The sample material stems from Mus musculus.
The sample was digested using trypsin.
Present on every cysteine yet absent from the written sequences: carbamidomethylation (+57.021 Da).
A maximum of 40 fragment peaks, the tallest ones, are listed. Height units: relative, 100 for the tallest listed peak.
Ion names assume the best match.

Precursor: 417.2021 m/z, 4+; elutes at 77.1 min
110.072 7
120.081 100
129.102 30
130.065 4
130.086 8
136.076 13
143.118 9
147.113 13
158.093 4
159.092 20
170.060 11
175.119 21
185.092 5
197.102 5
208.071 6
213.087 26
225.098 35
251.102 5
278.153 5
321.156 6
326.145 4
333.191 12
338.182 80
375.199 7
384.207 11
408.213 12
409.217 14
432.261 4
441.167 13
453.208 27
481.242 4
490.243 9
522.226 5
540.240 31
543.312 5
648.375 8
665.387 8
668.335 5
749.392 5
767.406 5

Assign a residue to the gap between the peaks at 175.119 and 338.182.
gap=163.063; residue=tyrosine (Y); residue mass=163.063

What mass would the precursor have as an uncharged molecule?
Take the m/z, subtract 1.00728, multiply what remains by 4, and you get 1664.779 Da.

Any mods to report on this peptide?
No, none.

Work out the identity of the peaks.
120.081 → F immonium
338.182 → y2
225.098 → b2
540.240 → b5
453.208 → y3
213.087 → internal-PD
175.119 → y1
136.076 → Y immonium
441.167 → b4
384.207 → b7++
490.243 → b9++
375.199 → b7-H2O++
110.072 → H immonium
321.156 → y2-NH3
668.335 → b6
749.392 → b7-H2O
767.406 → b7
522.226 → b5-H2O
185.092 → internal-PD-CO
197.102 → a2
158.093 → y1-NH3
326.145 → b3

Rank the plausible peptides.
SHTDVKVPDFSDYR
Probability: 99%